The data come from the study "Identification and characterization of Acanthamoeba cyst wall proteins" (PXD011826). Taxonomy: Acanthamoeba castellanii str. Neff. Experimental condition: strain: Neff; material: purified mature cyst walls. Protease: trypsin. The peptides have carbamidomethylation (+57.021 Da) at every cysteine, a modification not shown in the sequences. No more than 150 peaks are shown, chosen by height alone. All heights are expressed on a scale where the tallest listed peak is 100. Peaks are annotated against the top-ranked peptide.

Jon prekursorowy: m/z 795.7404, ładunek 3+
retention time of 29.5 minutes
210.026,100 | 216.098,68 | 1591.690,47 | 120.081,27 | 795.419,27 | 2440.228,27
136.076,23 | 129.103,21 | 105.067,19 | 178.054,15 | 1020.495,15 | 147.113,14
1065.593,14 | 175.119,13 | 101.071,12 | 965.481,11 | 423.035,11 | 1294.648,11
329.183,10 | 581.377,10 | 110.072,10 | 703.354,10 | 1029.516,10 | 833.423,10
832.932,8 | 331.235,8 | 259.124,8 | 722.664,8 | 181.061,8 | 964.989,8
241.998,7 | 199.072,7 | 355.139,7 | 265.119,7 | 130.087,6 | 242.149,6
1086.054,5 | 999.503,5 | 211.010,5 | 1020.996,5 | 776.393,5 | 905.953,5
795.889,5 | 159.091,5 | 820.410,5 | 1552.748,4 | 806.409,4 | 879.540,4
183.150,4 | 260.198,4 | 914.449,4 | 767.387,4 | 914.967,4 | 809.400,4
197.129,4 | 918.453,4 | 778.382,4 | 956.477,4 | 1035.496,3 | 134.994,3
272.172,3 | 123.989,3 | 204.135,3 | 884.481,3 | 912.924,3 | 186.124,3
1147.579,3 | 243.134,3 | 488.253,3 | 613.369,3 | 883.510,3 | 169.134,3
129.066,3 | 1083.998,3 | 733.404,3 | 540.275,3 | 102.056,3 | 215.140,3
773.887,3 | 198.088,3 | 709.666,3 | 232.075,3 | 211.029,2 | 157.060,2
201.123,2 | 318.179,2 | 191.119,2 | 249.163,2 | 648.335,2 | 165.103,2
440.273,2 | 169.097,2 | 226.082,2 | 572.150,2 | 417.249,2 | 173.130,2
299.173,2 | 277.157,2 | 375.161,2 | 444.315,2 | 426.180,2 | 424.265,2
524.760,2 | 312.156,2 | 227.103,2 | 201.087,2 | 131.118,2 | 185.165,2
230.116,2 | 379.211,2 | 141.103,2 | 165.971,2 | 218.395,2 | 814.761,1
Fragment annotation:
m/z 147.113: y1 +K
m/z 260.198: y2 +L
m/z 331.235: y3 +A
m/z 444.315: y4 +L
m/z 581.377: y5 +H
m/z 879.540: y8 +GLQ
m/z 440.273: y8++
m/z 1065.593: y10 +GE
m/z 776.393: y14++
m/z 832.932: y15++ +L
m/z 964.989: y17++ +TY
m/z 216.098: b2 +SQ
m/z 329.183: b3 +I
m/z 129.103: y1-H2O
m/z 130.087: y1-NH3
m/z 767.387: y14-H2O++
m/z 905.953: y16-NH3++
m/z 956.477: y17-NH3++
m/z 1020.495: y18-NH3++
m/z 198.088: b2-H2O
m/z 199.072: b2-NH3
m/z 312.156: b3-NH3
m/z 540.275: b5-H2O
m/z 299.173: int GLQ
m/z 379.211: int LQH
m/z 101.071: immonium Q
m/z 102.056: immonium E
m/z 110.072: immonium H
m/z 136.076: immonium Y
m/z 1020.996: y18-NH3++ isotope
Best candidate: SQIQTYLEQNDGEGLQHLALK [99%]
Chemical formula: C103H165N29O36
Monoisotopic mass: 2384.1972 Da
Organism: Acanthamoeba castellanii